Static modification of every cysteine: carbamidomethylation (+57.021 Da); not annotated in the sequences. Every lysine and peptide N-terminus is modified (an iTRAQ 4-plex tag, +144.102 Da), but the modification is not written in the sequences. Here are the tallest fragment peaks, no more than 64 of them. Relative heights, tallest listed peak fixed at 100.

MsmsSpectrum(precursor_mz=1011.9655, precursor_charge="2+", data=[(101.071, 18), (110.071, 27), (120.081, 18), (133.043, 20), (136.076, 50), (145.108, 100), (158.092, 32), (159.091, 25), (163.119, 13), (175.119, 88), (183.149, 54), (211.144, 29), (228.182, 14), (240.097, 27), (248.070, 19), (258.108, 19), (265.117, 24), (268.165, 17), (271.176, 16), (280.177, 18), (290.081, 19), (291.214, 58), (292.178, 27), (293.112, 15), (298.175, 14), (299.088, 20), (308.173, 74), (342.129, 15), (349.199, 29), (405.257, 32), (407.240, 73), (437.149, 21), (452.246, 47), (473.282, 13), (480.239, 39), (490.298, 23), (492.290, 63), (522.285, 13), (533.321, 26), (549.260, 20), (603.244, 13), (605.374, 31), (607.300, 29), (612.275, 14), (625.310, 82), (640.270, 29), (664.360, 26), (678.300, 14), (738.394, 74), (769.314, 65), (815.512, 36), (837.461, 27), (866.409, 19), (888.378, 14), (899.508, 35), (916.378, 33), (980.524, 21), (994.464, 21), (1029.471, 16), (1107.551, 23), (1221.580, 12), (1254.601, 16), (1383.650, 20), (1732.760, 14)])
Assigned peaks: y1+ = 175.119, y4+ = 490.298, y7+ = 866.409, y8+ = 994.464, y9+ = 1107.551, y10+ = 1254.601, y11+ = 1383.650, b1+ = 292.178, b2+ = 349.199, b3+ = 480.239, b4+ = 640.270, b5+ = 769.314, b6+ = 916.378, b7+ = 1029.471, y1-NH3+ = 158.092, y2-NH3+ = 271.176, a3+ = 452.246, a4+ = 612.275, CEF internal = 437.149, imm. Q = 101.071, imm. F = 120.081, imm. C(cam) = 133.043, whole tag = 145.108
Putative IDs:
1. FGMCEFLQCSETTLR, 99%
Precursor error: +1.7 ppm
Backbone bonds with an ion: 10 of 14
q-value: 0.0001
Protein match: High affinity cAMP-specific and IBMX-insensitive 3',5'-cyclic phosphodiesterase 8A (Pde8a, O88502)
Precursor neutral mass: 2021.916 Da

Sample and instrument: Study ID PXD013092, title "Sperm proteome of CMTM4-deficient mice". The origin of the sample is Mus musculus. Sample details: material: sperm; itraq mix: Cmtm4 knockout and wild type. Enzyme used for proteolysis: trypsin. These spectra were measured on Q Exactive.